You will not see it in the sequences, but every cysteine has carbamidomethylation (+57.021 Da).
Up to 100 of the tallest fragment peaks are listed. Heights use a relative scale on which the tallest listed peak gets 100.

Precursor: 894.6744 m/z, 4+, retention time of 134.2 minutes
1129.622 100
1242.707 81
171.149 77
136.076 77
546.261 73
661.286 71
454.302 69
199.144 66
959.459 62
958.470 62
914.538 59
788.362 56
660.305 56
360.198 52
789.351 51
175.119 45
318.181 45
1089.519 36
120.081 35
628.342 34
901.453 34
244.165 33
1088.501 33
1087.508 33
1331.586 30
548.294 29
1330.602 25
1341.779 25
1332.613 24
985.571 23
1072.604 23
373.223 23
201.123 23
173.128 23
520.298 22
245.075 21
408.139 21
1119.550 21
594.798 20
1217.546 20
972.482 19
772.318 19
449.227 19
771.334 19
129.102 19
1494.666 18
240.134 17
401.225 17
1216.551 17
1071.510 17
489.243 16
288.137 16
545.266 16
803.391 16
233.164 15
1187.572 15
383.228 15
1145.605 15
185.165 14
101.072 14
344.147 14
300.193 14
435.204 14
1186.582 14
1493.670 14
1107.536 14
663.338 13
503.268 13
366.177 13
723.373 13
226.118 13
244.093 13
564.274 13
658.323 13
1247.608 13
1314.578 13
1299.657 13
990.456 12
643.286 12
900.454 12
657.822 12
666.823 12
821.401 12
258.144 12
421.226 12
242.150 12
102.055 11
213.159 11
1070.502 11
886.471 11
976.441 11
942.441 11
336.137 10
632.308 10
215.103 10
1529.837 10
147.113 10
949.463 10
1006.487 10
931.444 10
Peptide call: VVTTFDSAQGTVGSLLVDEYYNEEGLQNGEGQR, firm
Modified residues: none; Molecular formula: C153H235N41O58; Cleavages seen: 19 of 32; Organism: Mus musculus; Observed mass: 3574.668 Da; Stretches of unproven order: T4-D6, S7-A8, V12-Y20, G31-Q32
Peak assignments: {"immonium Q": 101.072, "immonium E": 102.055, "immonium F": 120.081, "immonium Y": 136.076, "a(2)": 171.149, "y(1)": 175.119, "b(2)": 199.144, "int. GTV-18": 240.134, "int. GEG": 244.093, "int. GTV": 258.144, "b(3)": 300.193, "int. VDE": 344.147, "y(3)": 360.198, "b(4)-18": 383.228, "int. DEY": 408.139, "y(4)": 489.243, "y(5)": 546.261, "y(6)-17": 643.286, "y(6)": 660.305, "b(6)": 663.338, "y(7)-17": 771.334, "y(7)": 788.362, "b(8)-18": 803.391, "b(8)": 821.401, "y(8)": 901.453, "b(9)-18": 931.444, "b(9)": 949.463, "y(9)": 958.470, "b(10)": 1006.487, "y(10)-17": 1070.502, "y(10)": 1087.508, "b(11)-18": 1089.519, "b(11)": 1107.536, "y(11)": 1216.551, "y(11) isotope": 1217.546, "y(12)": 1330.602, "y(13)": 1493.670, "y(13) isotope": 1494.666}
Likely also present: LFGMVLGSAPYTVPLPK, charge 2, m/z 895.50; its peaks: y(1) 147.113, y(2) 244.165, b(3) 318.181, y(4) 454.302, b(5) 548.294, y(8) 914.538, y(9) 985.571, y(10) 1072.604, y(11) 1129.622, y(12) 1242.707, y(13) 1341.779, y(15) 1529.837

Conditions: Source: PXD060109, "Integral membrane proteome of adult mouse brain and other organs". The sample was sourced from Mus musculus. Protease used: trypsin.